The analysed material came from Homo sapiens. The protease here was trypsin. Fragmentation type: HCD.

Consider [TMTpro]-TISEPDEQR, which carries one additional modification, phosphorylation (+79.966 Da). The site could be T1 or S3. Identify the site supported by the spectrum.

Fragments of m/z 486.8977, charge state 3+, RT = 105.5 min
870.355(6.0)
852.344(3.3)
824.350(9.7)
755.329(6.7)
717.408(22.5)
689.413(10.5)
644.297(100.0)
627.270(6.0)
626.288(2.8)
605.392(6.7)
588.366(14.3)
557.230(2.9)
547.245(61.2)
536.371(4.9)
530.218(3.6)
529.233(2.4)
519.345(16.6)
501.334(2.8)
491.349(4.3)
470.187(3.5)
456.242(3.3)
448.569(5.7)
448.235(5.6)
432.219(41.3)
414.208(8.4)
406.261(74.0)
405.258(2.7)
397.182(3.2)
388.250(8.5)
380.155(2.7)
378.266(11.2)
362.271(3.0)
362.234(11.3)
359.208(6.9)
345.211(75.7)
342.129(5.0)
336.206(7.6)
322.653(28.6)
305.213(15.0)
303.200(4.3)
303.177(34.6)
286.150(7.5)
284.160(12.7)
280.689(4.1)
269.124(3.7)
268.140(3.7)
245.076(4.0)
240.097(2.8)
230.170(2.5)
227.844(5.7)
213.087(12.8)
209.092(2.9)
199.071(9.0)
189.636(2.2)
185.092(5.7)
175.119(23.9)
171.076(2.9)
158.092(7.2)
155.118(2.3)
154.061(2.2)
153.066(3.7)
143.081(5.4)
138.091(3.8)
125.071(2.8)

What is seen for b1 at 406.261 and b2 at 519.345 fits S3 and does not fit T1. S3 carries the modification: [TMTpro]-TIS[Phospho]EPDEQR.

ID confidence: 99%
Interpreted peaks: {"175.119": "y1", "303.177": "y2", "432.219": "y3", "547.245": "y4", "644.297": "y5", "322.653": "y5^2", "406.261": "b1", "519.345": "b2", "158.092": "y1-17", "286.150": "y2-17", "414.208": "y3-18", "529.233": "y4-18", "530.218": "y4-17", "626.288": "y5-18", "627.270": "y5-17", "755.329": "y6-18", "501.334": "b2-18", "588.366": "b3-98", "717.408": "b4-98", "378.266": "a1", "491.349": "a2", "185.092": "internal PD-28", "213.087": "internal PD", "245.076": "internal DE", "342.129": "internal EPD", "470.187": "internal PDEQ", "305.213": "cleaved tag"}